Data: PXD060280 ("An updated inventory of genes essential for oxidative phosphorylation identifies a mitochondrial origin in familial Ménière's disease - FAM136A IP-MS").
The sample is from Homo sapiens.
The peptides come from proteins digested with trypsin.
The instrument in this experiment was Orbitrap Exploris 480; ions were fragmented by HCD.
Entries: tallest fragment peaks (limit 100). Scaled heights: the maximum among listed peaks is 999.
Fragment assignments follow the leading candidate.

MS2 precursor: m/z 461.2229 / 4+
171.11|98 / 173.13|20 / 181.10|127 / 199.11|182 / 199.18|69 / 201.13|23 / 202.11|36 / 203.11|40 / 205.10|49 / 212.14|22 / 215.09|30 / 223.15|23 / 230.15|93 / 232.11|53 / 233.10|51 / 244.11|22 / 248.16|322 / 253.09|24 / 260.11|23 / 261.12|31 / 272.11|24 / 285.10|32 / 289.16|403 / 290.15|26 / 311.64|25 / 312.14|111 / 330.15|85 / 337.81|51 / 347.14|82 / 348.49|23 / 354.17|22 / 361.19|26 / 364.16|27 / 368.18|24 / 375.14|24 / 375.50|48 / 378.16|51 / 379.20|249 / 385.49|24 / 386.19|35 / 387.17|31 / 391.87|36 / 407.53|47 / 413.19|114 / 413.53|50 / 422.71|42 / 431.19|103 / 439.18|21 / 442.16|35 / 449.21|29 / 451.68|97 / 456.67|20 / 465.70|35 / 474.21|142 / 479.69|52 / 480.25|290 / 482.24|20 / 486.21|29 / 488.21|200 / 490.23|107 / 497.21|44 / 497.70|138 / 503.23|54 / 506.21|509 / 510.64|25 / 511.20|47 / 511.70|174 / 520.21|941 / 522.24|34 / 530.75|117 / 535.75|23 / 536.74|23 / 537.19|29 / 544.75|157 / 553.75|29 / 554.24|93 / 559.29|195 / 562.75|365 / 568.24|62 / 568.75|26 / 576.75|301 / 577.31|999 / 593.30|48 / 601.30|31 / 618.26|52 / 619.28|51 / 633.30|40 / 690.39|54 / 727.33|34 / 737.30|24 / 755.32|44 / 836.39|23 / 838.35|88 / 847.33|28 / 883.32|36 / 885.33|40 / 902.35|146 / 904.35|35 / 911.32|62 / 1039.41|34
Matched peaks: {"248.16": "y2", "379.20": "y3", "480.25": "y4", "577.31": "y5", "289.16": "y5²⁺", "690.39": "y6", "503.23": "b4", "618.26": "b5", "755.32": "b6", "378.16": "b6²⁺", "902.35": "b7", "451.68": "b7²⁺", "1039.41": "b8", "520.21": "b8²⁺", "347.14": "b8³⁺", "576.75": "b9²⁺", "633.30": "b10²⁺", "230.15": "y2-H2O", "361.19": "y3-H2O", "181.10": "y3-H2O²⁺", "232.11": "y4-NH3²⁺", "559.29": "y5-H2O", "272.11": "b2-NH3", "486.21": "b4-NH3", "737.30": "b6-H2O", "838.35": "b7-CH4SO", "885.33": "b7-NH3", "511.20": "b8-H2O²⁺", "511.70": "b8-NH3²⁺", "568.24": "b9-NH3²⁺", "727.33": "a6", "171.11": "int PT-CO", "199.11": "int PT", "205.10": "int TM-CO", "215.09": "int TM-H2O", "233.10": "int TM", "253.09": "int DH", "285.10": "int HM[Oxidation]", "312.14": "int PTM-H2O", "330.15": "int PTM", "375.14": "int C[Carbamidomethyl]VD", "431.19": "int PTMT", "537.19": "int DHM[Oxidation]H"}
Best hit: KC[Carbamidomethyl]VDDHM[Oxidation]HLIPTMTK (confidence 0.99)
Mods: carbamidomethylation on C2 and oxidation on M7
Theoretical neutral mass: 1840.8634 Da
Error: -0.5 ppm
Matched intensity: 63%
Backbone bonds with an ion: 10 of 14
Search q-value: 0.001
Source protein: Protein FAM136A (FAM136A, Q96C01)
Residues: 113-127
Protein's organism: Homo sapiens
Precursor neutral mass: 1840.862 Da
Residues whose order the peaks leave open: K1-D4, T14-K15